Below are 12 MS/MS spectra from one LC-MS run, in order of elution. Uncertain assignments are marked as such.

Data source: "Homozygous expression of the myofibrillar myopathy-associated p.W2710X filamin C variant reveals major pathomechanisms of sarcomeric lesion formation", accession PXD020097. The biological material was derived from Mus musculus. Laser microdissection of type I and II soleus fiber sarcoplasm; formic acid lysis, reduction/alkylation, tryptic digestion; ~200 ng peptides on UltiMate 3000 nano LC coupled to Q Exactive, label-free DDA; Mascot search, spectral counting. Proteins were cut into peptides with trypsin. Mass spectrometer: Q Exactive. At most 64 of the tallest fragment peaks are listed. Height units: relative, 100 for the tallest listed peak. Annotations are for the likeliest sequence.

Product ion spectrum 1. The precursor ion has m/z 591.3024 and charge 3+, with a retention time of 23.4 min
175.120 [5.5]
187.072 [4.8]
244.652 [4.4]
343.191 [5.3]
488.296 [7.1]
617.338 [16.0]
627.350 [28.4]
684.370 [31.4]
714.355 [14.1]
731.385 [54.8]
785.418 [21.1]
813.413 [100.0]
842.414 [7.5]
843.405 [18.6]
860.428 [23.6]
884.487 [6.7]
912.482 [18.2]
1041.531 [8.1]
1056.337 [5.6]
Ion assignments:
y(1) 175.12
y(3) 488.30
y(3)²⁺ 244.65
y(4) 617.34
y(5) 731.39
y(6) 860.43
b(5) 627.35
b(6) 684.37
b(7) 813.41
b(8) 912.48
b(9) 1041.53
y(5)-NH3 714.36
y(6)-H2O 842.41
y(6)-NH3 843.41
a(7) 785.42
a(8) 884.49
EG internal 187.07
Sequence: VRELEGEVENEQK(+57.02)R
Assignment confidence: favoured, 70%
Alternative assignments: none of these, outside chance, 30%

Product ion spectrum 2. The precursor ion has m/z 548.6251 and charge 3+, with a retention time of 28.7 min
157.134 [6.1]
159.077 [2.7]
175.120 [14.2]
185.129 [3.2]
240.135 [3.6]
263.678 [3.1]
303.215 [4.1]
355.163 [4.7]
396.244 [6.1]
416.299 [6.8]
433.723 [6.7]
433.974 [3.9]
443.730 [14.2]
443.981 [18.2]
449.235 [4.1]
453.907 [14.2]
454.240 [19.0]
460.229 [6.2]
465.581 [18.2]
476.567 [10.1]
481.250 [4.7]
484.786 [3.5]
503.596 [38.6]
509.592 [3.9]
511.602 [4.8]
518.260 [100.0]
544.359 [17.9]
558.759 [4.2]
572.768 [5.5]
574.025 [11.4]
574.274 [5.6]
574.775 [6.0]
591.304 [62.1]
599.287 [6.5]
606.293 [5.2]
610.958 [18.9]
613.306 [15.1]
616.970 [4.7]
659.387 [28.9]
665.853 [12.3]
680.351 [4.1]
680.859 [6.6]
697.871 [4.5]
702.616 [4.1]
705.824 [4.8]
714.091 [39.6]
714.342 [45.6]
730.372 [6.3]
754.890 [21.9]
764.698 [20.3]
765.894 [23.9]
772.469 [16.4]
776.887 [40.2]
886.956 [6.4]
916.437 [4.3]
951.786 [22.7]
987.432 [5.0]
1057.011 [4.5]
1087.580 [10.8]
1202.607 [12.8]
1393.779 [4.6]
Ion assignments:
y(1) 175.12
y(2) 303.22
y(3) 416.30
y(4) 544.36
y(5) 659.39
y(6) 772.47
y(8) 1087.58
y(9) 1202.61
y(10)²⁺ 665.85
y(11)²⁺ 730.37
y(12)²⁺ 765.89
b(2) 185.13
a(2) 157.13
Sequence: IAEKDEE(+57.02)IDQLKR
Assignment confidence: uncertain, 40%
Alternative assignments: IAEKDE(+57.02)EIDQLKR, outside chance, 30%; none of these, outside chance, 30%
Same sequence; the site is what is uncertain.

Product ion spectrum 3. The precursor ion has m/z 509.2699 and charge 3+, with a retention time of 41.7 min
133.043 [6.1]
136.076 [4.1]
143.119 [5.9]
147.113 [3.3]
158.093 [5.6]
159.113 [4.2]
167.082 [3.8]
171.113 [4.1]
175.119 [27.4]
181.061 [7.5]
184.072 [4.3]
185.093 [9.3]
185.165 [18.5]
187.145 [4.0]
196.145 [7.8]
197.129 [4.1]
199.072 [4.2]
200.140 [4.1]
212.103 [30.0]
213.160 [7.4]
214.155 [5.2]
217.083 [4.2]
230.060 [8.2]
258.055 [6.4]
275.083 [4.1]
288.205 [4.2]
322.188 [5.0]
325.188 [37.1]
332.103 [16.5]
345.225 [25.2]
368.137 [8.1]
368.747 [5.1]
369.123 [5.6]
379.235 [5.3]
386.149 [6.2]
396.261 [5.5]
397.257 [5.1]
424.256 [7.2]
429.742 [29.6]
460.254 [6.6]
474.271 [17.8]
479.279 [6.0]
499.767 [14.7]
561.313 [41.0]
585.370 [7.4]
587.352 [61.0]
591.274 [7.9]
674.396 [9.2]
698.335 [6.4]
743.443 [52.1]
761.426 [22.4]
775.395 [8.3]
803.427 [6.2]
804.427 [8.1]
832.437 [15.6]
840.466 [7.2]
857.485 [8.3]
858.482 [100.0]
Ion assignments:
y(1) 175.12
y(4) 561.31
y(5) 674.40
y(6) 761.43
y(7) 858.48
y(7)²⁺ 429.74
y(8)²⁺ 479.28
y(1)-NH3 158.09
y(7)-H2O 840.47
a(2) 217.08
PNL internal 325.19
PNLV internal 424.26
Sequence: EDPNLVPSISNK(+57.02)R
Assignment confidence: favoured, 75%
Alternative assignments: none of these, outside chance, 25%

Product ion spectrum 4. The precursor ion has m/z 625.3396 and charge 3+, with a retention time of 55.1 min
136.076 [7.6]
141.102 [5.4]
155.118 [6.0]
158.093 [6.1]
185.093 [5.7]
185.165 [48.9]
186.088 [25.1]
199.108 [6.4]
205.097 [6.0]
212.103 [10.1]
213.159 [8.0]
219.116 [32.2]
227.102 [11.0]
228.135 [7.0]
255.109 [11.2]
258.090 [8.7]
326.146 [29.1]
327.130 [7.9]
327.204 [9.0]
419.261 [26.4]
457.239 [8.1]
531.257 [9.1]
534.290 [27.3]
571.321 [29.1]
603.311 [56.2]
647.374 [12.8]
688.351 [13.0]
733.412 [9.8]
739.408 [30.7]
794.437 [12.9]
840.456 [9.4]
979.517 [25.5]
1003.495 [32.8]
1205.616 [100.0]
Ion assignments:
y(3) 419.26
y(4) 534.29
y(5) 647.37
y(6) 794.44
y(8) 979.52
y(10) 1205.62
y(10)²⁺ 603.31
b(2) 213.16
b(3) 327.20
a(2) 185.17
NA-CO internal 158.09
NA internal 186.09
PE-CO internal 199.11
PE internal 227.10
LN internal 228.14
Sequence: VLNASAIPEGQFIDSK(+57.02)K
Assignment confidence: favoured, 65%
Alternative assignments: VLNASAIPEGQFIDSKK(+57.02), outside chance, 10%; none of these, outside chance, 25%
Same sequence; the site is what is uncertain.

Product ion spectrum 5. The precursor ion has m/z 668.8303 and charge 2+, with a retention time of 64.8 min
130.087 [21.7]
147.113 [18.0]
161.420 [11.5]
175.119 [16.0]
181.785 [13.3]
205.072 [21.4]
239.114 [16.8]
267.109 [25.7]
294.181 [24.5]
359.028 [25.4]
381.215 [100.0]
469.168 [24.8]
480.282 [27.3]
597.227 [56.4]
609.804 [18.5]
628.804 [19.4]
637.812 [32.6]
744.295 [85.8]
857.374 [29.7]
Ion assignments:
y(1) 147.11
y(2) 294.18
y(3) 381.22
y(4) 480.28
b(2) 267.11
b(4) 469.17
b(5) 597.23
b(6) 744.30
b(7) 857.37
y(1)-NH3 130.09
a(2) 239.11
Sequence: (+27.99)-THSDQFLVSFK
Assignment confidence: probable, 90%
Alternative assignments: none
Order taken from the database: T1-H2, S3-D4

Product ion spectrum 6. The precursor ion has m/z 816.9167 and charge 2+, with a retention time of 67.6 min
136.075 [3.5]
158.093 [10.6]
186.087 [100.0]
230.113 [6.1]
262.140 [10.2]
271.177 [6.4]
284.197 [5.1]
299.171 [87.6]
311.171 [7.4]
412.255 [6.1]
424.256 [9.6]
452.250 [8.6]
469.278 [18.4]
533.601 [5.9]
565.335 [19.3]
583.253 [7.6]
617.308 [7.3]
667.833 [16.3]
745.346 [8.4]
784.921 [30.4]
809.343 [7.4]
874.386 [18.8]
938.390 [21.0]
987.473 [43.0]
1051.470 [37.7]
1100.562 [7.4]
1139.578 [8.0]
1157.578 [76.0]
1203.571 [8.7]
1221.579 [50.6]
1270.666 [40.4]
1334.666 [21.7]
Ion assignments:
y(2) 262.14
y(6) 809.34
y(7) 938.39
y(8) 1051.47
y(10) 1221.58
y(11) 1334.67
y(11)²⁺ 667.83
b(2) 186.09
b(3) 299.17
b(4) 412.26
b(5) 469.28
b(10) 1100.56
y(6)-CH4SO 745.35
y(7)-CH4SO 874.39
y(8)-CH4SO 987.47
y(10)-CH4SO 1157.58
y(10)-H2O 1203.57
y(11)-CH4SO 1270.67
a(2) 158.09
a(3) 271.18
precursor-CH4SO²⁺ 784.92
GLL internal 284.20
Sequence: (+57.02)-AGLLGLLEEM(+15.99)RDDK
Assignment confidence: favoured, 65%
Alternative assignments: none of these, outside chance, 35%

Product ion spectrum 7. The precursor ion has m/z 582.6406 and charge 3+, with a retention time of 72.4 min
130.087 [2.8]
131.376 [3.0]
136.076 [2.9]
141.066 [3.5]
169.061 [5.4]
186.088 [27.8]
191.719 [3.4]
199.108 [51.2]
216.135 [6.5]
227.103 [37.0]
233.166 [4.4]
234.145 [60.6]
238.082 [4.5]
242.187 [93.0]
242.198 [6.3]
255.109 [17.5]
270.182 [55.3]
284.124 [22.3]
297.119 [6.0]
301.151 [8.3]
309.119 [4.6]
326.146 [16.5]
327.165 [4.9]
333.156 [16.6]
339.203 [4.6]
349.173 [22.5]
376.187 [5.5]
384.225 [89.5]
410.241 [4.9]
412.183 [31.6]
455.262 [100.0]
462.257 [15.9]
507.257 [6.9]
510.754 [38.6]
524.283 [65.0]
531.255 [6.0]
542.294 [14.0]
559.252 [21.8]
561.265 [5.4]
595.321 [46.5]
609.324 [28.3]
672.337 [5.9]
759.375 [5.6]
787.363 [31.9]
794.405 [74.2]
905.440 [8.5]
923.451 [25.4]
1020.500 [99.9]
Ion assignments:
y(2) 234.15
y(3) 349.17
y(4) 462.26
y(5) 609.32
y(7) 794.41
y(8) 923.45
y(9) 1020.50
y(9)²⁺ 510.75
b(2) 270.18
b(3) 384.23
b(4) 455.26
b(5) 542.29
y(1)-NH3 130.09
y(2)-H2O 216.14
y(8)-H2O 905.44
b(5)-H2O 524.28
b(6)-H2O 595.32
a(2) 242.19
NA internal 186.09
PE-CO internal 199.11
PE internal 227.10
PEG internal 284.12
GQF internal 333.16
FID internal 376.19
PEGQ internal 412.18
PEGQF internal 559.25
PEGQFI internal 672.34
Sequence: (+43.01)-ILNASAIPEGQFIDSK
Assignment confidence: probable, 90%
Alternative assignments: none
Order taken from the database: I1-L2, A6-I7, G10-Q11, S15-K16

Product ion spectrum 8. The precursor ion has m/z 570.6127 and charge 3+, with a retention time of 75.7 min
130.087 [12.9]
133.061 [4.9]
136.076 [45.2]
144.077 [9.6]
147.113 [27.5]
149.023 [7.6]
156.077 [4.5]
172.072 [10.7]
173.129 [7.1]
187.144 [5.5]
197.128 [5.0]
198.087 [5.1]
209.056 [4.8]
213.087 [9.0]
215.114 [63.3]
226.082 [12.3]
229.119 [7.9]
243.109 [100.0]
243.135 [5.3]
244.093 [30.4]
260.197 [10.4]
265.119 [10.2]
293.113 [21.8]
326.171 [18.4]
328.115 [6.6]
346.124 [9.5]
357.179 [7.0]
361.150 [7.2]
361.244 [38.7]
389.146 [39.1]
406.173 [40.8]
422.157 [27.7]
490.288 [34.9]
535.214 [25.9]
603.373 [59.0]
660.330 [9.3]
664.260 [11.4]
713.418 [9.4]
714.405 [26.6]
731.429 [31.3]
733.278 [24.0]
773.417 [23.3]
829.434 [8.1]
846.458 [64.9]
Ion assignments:
y(1) 147.11
y(2) 260.20
y(3) 361.24
y(4) 490.29
y(5) 603.37
y(6) 731.43
y(7) 846.46
b(1) 172.07
b(2) 243.11
b(3) 406.17
b(4) 535.21
b(5) 664.26
y(1)-NH3 130.09
y(6)-H2O 713.42
y(6)-NH3 714.41
y(7)-NH3 829.43
b(2)-NH3 226.08
b(3)-NH3 389.15
b(6)-H2O 733.28
a(1) 144.08
a(2) 215.11
LD internal 229.12
LE internal 243.14
DQ internal 244.09
YE-CO internal 265.12
YE internal 293.11
EES-H2O internal 328.12
EES internal 346.12
LDQ internal 357.18
YEE internal 422.16
imm(Y) 136.08
Sequence: (+57.02)-NAYEESLDQLETLK
Assignment confidence: probable, 90%
Alternative assignments: none
Order taken from the database: S6-L7

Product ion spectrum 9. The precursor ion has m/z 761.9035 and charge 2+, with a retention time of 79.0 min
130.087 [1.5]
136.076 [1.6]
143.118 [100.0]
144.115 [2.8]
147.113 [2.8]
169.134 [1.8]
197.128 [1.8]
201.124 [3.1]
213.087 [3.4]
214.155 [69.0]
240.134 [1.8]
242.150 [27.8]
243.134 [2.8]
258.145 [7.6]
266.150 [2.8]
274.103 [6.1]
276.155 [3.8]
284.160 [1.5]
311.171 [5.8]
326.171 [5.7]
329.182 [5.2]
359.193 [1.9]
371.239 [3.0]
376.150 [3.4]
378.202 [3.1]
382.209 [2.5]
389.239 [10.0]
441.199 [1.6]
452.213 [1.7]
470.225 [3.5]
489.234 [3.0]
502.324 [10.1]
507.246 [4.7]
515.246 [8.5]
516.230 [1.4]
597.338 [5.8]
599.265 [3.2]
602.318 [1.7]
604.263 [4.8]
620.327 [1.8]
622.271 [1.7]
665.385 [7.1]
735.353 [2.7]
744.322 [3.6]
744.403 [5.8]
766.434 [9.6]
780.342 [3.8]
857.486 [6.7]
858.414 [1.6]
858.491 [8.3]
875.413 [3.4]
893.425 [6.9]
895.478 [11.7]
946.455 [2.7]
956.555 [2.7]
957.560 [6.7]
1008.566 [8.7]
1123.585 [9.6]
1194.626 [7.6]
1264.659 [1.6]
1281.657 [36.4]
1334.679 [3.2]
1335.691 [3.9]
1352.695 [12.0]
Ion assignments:
y(1) 147.11
y(2) 276.16
y(3) 389.24
y(4) 502.32
y(5) 665.39
y(6) 766.43
y(7) 895.48
y(8) 1008.57
y(9) 1123.59
y(10) 1194.63
y(11) 1281.66
y(12) 1352.70
b(2) 242.15
b(3) 329.18
b(5) 515.25
b(8) 858.41
y(1)-NH3 130.09
y(2)-H2O 258.15
y(12)-H2O 1334.68
b(3)-H2O 311.17
b(4)-H2O 382.21
a(1) 143.12
a(2) 214.16
IE internal 243.13
SAD internal 274.10
TYL internal 378.20
IETY internal 507.25
imm(Y) 136.08
y(12)-H2O M+1 1335.69
Sequence: (+57.02)-LASADIETYLLEK
Assignment confidence: probable, 85%
Alternative assignments: none of these, outside chance, 15%
Order taken from the database: none

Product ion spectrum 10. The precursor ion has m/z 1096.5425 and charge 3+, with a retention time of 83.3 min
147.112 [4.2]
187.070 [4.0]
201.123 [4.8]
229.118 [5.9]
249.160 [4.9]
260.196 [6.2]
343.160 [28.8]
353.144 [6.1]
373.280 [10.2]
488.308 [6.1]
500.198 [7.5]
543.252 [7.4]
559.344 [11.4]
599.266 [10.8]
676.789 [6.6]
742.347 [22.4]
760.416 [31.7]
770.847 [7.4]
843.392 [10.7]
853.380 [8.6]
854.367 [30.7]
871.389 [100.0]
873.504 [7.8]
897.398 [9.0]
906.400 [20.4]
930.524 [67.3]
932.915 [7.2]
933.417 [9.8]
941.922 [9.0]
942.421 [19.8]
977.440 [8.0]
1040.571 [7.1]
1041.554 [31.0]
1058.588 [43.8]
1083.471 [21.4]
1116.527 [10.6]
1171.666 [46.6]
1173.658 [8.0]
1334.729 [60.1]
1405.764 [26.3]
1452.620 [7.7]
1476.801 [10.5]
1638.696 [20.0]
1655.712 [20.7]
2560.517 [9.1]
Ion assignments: none
Sequence: not identified

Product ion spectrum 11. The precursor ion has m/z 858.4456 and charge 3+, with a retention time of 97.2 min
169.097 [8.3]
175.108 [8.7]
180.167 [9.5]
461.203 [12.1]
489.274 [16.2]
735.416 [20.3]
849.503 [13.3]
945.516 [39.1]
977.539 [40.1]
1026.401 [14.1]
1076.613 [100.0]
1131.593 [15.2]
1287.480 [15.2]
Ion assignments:
y(2) 175.11
b(7) 735.42
b(9) 977.54
b(9)²⁺ 489.27
b(10) 1076.61
PA internal 169.10
PAYE internal 461.20
Sequence: (+57.02)-KGPAPLNLEVPAYEFTSDDVVVVG
Assignment confidence: outside chance, 35%
Alternative assignments: none of these, favoured, 65%

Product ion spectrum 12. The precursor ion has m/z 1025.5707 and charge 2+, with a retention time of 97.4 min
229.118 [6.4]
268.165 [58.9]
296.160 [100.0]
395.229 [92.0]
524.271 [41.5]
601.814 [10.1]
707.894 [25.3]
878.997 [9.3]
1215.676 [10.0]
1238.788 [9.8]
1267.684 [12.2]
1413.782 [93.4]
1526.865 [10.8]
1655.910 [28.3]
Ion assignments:
y(10) 1215.68
y(12) 1413.78
y(13) 1526.87
y(14) 1655.91
b(3) 296.16
b(4) 395.23
b(5) 524.27
a(3) 268.17
VE internal 229.12
Sequence: (+27.99)-PGIVELPTLEELKVEEVK
Assignment confidence: uncertain, 40%
Alternative assignments: none of these, uncertain, 60%